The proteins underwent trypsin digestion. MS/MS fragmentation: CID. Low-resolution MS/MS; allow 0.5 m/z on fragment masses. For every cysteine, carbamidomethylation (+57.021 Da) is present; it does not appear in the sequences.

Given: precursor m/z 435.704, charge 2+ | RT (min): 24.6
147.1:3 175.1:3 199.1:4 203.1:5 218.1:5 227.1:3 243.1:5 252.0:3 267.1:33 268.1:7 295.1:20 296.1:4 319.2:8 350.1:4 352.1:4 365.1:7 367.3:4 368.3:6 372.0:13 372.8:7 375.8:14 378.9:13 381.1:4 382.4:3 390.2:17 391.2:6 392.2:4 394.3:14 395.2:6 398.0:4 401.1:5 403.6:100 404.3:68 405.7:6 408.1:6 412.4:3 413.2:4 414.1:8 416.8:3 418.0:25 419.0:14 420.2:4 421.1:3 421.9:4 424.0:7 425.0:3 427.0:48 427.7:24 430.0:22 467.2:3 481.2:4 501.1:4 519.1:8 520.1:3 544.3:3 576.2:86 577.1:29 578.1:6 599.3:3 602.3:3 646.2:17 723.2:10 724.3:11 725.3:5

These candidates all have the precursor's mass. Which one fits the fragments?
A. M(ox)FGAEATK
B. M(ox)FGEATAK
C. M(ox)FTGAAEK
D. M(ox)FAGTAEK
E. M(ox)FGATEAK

Answer: B, M(ox)FGEATAK. b and y ions matched to peaks: 8 for A, 11 for B, 6 for C, 5 for D and 8 for E.

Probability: 99%
Peak annotations: 147.1 -> y(1) +K; 218.1 -> y(2) +A; 319.2 -> y(3) +T; 390.2 -> y(4) +A; 519.1 -> y(5) +E; 576.2 -> y(6) +G; 723.2 -> y(7) +F; 295.1 -> b(2) +M(ox)F; 352.1 -> b(3) +G; 481.2 -> b(4) +E; 724.3 -> b(7) +ATA; 267.1 -> a(2); 427.0 -> prec-H2O 2+; 391.2 -> y(4) isotope; 520.1 -> y(5) isotope; 577.1 -> y(6) isotope; 725.3 -> b(7) isotope